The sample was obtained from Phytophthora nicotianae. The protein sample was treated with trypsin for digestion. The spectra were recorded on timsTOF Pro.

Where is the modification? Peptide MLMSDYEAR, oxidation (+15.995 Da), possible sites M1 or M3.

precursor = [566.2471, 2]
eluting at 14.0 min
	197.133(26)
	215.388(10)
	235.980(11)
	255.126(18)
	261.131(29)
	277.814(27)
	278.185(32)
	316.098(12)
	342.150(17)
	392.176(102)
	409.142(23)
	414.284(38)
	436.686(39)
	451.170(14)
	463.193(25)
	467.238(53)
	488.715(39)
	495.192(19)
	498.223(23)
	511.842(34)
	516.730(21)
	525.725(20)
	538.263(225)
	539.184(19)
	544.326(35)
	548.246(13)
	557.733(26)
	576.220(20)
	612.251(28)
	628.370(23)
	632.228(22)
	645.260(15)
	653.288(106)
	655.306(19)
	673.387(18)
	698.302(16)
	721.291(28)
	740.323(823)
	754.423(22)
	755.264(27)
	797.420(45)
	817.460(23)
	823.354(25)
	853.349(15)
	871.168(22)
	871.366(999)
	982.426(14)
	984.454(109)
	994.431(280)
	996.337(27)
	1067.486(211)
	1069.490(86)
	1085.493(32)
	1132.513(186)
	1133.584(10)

Assigned site M1: M[+15.9949]LMSDYEAR. Evidence: b2+ at 261.131, y7+ at 871.366 and y8+ at 984.454. Fits M1. Does not fit M3.

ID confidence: secure
Matched peaks:
m/z 538.263: y4+
m/z 653.288: y5+
m/z 740.323: y6+
m/z 871.366: y7+
m/z 984.454: y8+
m/z 261.131: b2+
m/z 853.349: y7-H2O+
m/z 576.220: b5-H2O+
m/z 557.733: parent-NH3++